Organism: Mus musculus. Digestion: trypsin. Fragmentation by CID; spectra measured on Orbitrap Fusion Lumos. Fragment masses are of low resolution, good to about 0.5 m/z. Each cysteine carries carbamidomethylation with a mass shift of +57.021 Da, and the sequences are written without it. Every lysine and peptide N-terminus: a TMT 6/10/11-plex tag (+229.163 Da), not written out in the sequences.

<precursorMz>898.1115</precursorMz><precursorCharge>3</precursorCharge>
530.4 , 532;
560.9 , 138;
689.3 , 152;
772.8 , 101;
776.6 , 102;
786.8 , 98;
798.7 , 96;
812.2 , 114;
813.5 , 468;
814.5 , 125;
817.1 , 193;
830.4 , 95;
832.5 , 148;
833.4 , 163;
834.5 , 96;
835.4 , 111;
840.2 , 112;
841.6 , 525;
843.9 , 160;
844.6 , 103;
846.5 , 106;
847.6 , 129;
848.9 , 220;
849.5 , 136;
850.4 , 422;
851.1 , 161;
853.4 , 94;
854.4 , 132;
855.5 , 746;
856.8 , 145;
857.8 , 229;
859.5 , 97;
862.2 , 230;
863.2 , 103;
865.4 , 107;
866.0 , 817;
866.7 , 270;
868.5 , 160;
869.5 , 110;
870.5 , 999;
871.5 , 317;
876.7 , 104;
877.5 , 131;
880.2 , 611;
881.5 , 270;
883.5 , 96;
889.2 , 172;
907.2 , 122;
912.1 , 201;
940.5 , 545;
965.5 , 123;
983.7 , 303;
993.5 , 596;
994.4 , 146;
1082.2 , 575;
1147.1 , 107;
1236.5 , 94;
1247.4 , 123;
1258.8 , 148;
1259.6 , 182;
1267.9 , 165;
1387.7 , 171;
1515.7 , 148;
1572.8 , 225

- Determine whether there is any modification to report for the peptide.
  No, none to report.

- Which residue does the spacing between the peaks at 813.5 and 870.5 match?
  The gap is 57.0, which matches glycine (G), residue mass 57.0.

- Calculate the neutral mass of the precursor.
  It is 2691.313 Da, since (m/z − 1.00728) × 3 gives that value.

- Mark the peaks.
    530.4 y3 +PGK
  813.5 y6 +PGE
  870.5 y7 +G
  983.7 y8 +L
  560.9 y9 2+ +H
  850.4 y15 2+
  1147.1 y20 2+
  689.3 b4
  833.4 b6 +SG
  993.5 b7 +C
  1387.7 b11
  1515.7 b12 +Q
  1572.8 b13 +G
  855.5 b14 2+ +H
  912.1 b15 2+ +L
  940.5 b16 2+ +G
  1082.2 b19 2+ +PGE
  841.6 y15-H2O 2+
  846.5 b14-H2O 2+
  814.5 y6 M+1
  834.5 b6 M+1
  871.5 y7 M+1
  994.4 b7 M+1

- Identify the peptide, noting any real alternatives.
  AVCESGCPPAEQGHLGPGEPGK - almost certain